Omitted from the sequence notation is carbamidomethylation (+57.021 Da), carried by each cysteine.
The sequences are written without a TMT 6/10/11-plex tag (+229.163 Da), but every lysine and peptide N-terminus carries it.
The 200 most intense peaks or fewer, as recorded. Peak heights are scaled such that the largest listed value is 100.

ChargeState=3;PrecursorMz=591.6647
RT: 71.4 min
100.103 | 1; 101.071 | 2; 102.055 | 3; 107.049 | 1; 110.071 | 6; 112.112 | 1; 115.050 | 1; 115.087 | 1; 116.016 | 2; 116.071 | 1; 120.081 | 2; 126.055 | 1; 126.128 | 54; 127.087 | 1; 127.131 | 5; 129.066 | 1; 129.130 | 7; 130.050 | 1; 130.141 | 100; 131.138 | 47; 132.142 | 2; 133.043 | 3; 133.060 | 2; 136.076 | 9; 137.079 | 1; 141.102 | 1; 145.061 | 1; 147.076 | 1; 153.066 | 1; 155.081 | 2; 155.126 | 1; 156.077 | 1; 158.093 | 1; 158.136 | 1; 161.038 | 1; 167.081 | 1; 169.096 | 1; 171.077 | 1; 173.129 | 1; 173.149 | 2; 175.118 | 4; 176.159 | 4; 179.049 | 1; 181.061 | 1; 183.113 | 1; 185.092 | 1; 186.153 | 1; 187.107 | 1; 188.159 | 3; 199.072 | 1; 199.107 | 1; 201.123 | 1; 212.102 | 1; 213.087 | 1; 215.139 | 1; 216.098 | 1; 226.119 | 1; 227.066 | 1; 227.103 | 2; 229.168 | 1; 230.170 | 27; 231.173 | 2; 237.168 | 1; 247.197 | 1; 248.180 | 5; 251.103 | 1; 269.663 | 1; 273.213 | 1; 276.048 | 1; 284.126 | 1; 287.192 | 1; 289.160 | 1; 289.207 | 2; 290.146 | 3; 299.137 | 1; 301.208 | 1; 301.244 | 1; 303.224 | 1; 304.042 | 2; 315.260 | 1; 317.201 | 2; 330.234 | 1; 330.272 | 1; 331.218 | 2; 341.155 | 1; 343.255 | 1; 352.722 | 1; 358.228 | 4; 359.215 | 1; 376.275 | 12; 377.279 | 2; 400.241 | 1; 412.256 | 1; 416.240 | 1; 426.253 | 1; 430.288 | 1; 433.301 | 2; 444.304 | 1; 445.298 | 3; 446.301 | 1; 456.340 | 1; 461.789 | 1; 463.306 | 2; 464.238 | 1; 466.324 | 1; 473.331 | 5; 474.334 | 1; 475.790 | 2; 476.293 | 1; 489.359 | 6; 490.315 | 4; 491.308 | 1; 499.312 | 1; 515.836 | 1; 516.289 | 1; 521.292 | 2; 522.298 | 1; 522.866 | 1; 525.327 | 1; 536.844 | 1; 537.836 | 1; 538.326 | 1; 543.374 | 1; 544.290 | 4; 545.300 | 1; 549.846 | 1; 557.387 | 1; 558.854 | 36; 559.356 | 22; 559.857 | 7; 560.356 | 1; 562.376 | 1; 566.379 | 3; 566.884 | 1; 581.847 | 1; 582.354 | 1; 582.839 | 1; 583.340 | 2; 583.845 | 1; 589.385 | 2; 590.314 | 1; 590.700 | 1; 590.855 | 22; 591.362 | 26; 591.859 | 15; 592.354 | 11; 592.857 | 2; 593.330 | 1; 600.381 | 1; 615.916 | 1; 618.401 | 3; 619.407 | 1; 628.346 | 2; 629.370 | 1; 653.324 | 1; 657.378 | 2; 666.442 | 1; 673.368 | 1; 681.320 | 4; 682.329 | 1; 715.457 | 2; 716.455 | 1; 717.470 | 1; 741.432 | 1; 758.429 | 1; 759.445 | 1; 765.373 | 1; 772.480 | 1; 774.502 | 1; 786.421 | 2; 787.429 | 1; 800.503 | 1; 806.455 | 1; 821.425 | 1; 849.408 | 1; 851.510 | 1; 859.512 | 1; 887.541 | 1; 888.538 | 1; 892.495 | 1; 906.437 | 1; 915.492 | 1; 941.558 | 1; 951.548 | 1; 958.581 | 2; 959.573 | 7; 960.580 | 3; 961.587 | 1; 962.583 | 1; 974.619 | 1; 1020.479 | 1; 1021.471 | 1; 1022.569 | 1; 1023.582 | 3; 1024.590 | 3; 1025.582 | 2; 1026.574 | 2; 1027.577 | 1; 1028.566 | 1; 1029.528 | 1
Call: EGQLEQSGPELK [90%]
Monoisotopic mass: 1771.9722 Da; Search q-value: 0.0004; From protein: Ig-like domain-containing protein (A0A3Q2HIK4); Protein's organism: Equus caballus; Neutral mass: 1771.972 Da
Annotation: 376.275 y1 | 489.359 y2 | 618.401 y3 | 715.457 y4 | 358.228 y4^2 | 772.480 y5 | 859.512 y6 | 359.215 b1 | 416.240 b2 | 544.290 b3 | 657.378 b4 | 786.421 b5 | 600.381 y3-H2O | 331.218 a1 | 516.289 a3 | 758.429 a5 | 101.071 imm. Q | 102.055 imm. E | 230.170 cleaved tag | 126.128 reporter | 127.131 reporter | 129.130 reporter | 130.141 reporter | 131.138 reporter | 132.142 reporter+i | 231.173 cleaved tag+i | 377.279 y1+i | 619.407 y3+i | 716.455 y4+i | 787.429 b5+i

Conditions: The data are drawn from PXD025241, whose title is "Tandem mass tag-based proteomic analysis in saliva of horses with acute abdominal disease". The specimen is from Equus caballus. Saliva collected by Salivette; acetone precipitation, DTT reduction, iodoacetamide alkylation, trypsin digestion, TMT 6-plex labelling with pooled internal standard; nano-LC (UltiMate 3000 RSLCnano) with Q Exactive Plus MS/MS. Conditions of this sample: material: saliva; mixed conditions: acute abdominal disease and healthy horses with pooled internal standard. Proteins were digested with trypsin. Spectrometer: Q Exactive Plus.